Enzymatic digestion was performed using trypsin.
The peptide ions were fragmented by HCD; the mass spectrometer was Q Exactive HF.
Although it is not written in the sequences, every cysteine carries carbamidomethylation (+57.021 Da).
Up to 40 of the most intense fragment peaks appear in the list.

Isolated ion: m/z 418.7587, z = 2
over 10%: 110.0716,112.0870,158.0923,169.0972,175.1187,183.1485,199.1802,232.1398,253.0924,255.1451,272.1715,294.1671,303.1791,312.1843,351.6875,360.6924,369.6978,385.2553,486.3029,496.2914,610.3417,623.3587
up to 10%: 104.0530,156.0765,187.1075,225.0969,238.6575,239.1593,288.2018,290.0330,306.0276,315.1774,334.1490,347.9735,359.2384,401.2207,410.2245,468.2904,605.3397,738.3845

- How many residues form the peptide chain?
  Residues: 7.

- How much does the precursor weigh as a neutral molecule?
  In daltons, 835.503, from (m/z − 1.00728) × 2.

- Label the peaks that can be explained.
  * 175.1187 = y1 +R
* 288.2018 = y2 +I
* 359.2384 = y3 +A
* 496.2914 = y4 +H
* 610.3417 = y5 +N
* 158.0923 = y1-NH3
* 199.1802 = a2
* 110.0716 = immonium H
* 112.0870 = immonium R-NH3

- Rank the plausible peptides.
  {"LINHAIR": "confident"}

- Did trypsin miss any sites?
  Missed cleavages: none.

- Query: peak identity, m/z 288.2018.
  You are looking at y2 at m/z 288.2018, which corresponds to the last 2 residues (IR), charge 1+.

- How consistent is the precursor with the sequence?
  The calculated m/z equals 418.7587; accordingly, the error equals 0.0 ppm.